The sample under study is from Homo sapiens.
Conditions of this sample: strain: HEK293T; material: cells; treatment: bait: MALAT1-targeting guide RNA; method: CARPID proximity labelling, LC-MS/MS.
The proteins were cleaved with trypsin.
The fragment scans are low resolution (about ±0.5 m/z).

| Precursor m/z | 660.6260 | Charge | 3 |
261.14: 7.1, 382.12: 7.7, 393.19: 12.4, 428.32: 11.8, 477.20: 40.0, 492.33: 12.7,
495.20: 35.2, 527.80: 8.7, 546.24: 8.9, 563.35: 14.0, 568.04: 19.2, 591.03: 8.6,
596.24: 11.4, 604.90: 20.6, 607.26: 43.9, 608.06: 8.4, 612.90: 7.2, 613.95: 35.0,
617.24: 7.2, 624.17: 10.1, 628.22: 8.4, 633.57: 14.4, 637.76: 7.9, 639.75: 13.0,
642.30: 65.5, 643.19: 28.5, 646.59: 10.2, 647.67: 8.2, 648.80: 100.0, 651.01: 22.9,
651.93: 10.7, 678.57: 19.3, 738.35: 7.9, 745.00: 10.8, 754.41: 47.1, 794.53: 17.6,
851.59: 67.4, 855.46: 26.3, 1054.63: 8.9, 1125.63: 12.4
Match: LFSMENW(+31.99)GGATFDVAM(+15.99)R
How sure: 25%
Close rivals: LFSM(+31.99)ENWGGATFDVAM(+15.99)R, probability 10%
Annotation (top candidate):
| m/z | ion |
|---|---|
| 261.14 | b2 |
| 393.19 | y3 |
| 428.32 | y7++ |
| 492.33 | y4 |
| 527.80 | b9++ |
| 563.35 | b10++ |
| 604.90 | b11-H2O++ |
| 607.26 | y5 |
| 608.06 | y5 13C |
| 613.95 | b11++ |
| 678.57 | b12-H2O++ or y12-NH3++ |
| 745.00 | b13++ |
| 754.41 | y6 |
| 794.53 | b14++ |
| 851.59 | y15-H2O++ |
| 855.46 | y7 |
| 1125.63 | b10 |